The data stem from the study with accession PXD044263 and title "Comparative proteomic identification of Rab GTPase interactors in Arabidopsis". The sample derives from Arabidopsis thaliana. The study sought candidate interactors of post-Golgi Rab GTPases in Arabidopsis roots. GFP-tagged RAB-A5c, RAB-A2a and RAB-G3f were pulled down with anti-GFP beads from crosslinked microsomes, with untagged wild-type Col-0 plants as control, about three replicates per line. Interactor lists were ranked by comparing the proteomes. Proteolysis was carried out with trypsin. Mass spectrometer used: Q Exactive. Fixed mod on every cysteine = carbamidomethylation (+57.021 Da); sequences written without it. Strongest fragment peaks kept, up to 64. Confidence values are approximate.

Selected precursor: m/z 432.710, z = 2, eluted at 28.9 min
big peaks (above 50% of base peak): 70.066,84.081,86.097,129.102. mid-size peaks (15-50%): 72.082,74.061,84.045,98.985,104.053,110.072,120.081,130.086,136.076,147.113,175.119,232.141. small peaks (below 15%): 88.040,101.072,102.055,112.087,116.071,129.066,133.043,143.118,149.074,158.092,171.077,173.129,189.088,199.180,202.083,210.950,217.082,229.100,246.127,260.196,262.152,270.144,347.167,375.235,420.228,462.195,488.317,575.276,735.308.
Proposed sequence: TDEVCIK [highly likely, 85%]
Explained intensity: 52%
Bonds covered: 4 of 6
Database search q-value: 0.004
Precursor neutral mass: 863.405 Da
Marked peaks:
72.082,immonium V
74.061,a1
84.045,immonium E-H2O
84.081,immonium K-NH3
86.097,immonium L/I
88.040,immonium D
102.055,immonium E
129.102,y1-H2O
130.086,y1-NH3
133.043,immonium C(cam)
147.113,y1
189.088,a2
217.082,b2
260.196,y2
420.228,y3